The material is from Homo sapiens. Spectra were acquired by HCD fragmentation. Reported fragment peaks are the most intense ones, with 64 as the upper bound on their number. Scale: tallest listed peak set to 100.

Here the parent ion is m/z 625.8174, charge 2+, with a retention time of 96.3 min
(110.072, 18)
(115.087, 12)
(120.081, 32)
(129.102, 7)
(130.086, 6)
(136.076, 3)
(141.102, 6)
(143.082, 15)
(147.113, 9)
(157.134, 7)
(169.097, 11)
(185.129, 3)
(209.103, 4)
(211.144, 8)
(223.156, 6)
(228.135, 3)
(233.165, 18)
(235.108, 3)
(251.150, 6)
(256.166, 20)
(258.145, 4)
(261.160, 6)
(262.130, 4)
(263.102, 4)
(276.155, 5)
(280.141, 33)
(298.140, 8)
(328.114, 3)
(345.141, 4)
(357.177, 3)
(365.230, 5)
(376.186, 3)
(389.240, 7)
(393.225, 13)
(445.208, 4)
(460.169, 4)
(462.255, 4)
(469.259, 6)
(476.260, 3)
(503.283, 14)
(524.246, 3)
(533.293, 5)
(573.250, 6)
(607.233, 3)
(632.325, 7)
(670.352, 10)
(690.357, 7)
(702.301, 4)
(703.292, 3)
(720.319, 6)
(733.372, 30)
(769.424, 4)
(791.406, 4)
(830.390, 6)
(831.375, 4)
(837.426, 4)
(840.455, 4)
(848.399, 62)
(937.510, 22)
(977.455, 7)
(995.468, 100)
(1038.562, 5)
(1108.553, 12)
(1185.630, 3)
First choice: AAIFDTENLEK [near certain]
PTMs: none
Formula: C55H87N13O20
Calculated mass: 1249.6190 Da
Matched intensity: 64%
Bonds covered: 9 of 10
Protein's organism: Homo sapiens
Neutral mass: 1249.620 Da
Residues whose order the peaks leave open: none
Assignments: 147.113 [y1]; 276.155 [y2]; 389.240 [y3]; 503.283 [y4]; 632.325 [y5]; 733.372 [y6]; 848.399 [y7]; 995.468 [y8]; 1108.553 [y9]; 143.082 [b2]; 256.166 [b3]; 129.102 [y1-H2O]; 130.086 [y1-NH3]; 258.145 [y2-H2O]; 830.390 [y7-H2O]; 831.375 [y7-NH3]; 977.455 [y8-H2O]; 115.087 [a2]; 157.134 [AI-CO internal]; 185.129 [AI internal]; 228.135 [NL internal]; 233.165 [IF-CO internal]; 235.108 [FD-CO internal]; 261.160 [IF internal]; 263.102 [FD internal]; 345.141 [TEN internal]; 357.177 [ENL internal]; 376.186 [IFD internal]; 460.169 [DTEN internal]; 120.081 [imm. F]